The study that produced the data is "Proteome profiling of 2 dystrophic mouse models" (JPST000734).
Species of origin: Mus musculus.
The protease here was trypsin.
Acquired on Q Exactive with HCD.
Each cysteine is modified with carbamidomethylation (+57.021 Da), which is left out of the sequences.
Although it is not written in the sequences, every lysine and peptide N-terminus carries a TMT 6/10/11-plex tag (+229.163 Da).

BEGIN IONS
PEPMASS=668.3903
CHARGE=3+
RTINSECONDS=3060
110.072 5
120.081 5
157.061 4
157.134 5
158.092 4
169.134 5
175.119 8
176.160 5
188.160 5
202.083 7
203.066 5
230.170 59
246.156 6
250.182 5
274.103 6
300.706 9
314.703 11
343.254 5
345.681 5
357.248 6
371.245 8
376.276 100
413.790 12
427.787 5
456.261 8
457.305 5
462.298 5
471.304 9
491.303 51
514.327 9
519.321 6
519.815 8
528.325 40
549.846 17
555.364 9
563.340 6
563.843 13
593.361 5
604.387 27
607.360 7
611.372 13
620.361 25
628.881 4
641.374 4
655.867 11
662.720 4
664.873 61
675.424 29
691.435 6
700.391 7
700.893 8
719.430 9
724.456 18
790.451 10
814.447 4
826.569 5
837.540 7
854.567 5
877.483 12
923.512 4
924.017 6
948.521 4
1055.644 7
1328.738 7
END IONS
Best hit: LRELISNASDALDK
Estimated probability: 0.99
Chemical formula: C81[13C]8H153N21[15N]2O28; Explained intensity: 76%; Bond coverage: 13 of 13; Measured neutral mass: 2002.149 Da; Cleavage: one end was not made by the enzyme; Order not fixed by the main ion series: none
Matched peaks: 376.276 = y1, 664.873 = b10²⁺, 230.170 = cleaved tag, 491.303 = y2, 528.325 = b7²⁺, 675.424 = y4, 604.387 = y3, 724.456 = b4-NH3, 563.843 = b8²⁺, 611.372 = b3-NH3, 877.483 = y6, 314.703 = b3²⁺, 655.867 = b10-H2O²⁺, 790.451 = y5, 471.304 = b6²⁺, 371.245 = b4²⁺, 519.815 = b7-NH3²⁺, 700.893 = b11²⁺ iso1, 607.360 = b9²⁺, 837.540 = b5-NH3, 1055.644 = b7, 700.391 = b11²⁺, 202.083 = internal SN, 1328.738 = b10, 274.103 = internal ASD, 246.156 = y2²⁺, 519.321 = b7-H2O²⁺, 854.567 = b5, 427.787 = b5²⁺, 203.066 = internal SD, 826.569 = a5, 462.298 = b6-H2O²⁺, 343.254 = b1, 250.182 = b2²⁺, 662.720 = precursor-NH3³⁺, 814.447 = b13²⁺, 948.521 = y7